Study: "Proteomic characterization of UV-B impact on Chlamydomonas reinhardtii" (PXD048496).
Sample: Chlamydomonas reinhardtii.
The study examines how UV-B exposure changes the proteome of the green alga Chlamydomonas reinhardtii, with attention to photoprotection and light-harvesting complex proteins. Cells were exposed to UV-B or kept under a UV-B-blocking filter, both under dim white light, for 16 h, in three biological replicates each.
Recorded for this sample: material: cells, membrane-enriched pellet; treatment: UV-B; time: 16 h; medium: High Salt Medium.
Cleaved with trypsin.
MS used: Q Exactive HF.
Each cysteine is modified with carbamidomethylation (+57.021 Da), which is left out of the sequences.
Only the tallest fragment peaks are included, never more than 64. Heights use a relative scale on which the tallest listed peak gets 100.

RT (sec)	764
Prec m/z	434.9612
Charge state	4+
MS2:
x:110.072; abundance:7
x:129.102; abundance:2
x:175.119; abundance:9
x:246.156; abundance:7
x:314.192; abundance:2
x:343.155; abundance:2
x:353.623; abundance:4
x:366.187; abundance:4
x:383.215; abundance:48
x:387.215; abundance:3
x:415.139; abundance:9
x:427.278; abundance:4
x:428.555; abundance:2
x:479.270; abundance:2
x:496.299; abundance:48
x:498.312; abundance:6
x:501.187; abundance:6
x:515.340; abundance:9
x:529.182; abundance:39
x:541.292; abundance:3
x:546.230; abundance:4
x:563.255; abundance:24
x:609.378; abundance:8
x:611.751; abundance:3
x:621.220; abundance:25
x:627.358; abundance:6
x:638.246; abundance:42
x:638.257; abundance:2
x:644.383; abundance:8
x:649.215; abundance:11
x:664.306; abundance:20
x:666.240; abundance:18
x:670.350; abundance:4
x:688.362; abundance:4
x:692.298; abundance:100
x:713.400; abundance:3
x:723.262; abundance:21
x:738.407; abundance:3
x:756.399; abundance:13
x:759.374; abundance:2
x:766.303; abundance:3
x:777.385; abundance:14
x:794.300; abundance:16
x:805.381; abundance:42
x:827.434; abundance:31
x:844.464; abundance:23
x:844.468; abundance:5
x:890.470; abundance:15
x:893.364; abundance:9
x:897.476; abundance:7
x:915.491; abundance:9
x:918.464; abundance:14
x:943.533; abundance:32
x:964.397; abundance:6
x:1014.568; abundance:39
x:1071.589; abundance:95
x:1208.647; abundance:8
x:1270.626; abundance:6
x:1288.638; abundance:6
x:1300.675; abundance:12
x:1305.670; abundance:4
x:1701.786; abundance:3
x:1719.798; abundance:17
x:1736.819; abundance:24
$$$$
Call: CRDN[Ammonia-loss]HGAVAEEALRR, probability 0.70
Explained peaks: 175.119 is y1; 515.340 is y4; 644.383 is y5; 387.215 is y6^2; 844.464 is y7; 943.533 is y8; 1014.568 is y9; 1071.589 is y10; 1208.647 is y11; 1305.670 is y12; 529.182 is b4; 666.240 is b5; 723.262 is b6; 794.300 is b7; 893.364 is b8; 964.397 is b9; 611.751 is b11^2; 314.192 is y2-17; 427.278 is y3-17; 498.312 is y4-17; 627.358 is y5-17; 756.399 is y6-17; 827.434 is y7-17; 1288.638 is y12-17; 415.139 is b3-17; 649.215 is b5-17; 353.623 is b6-17^2; 638.257 is b12-18^2; 501.187 is a4; 638.246 is a5; 766.303 is a7; 1736.819 is precursor; 110.072 is immonium H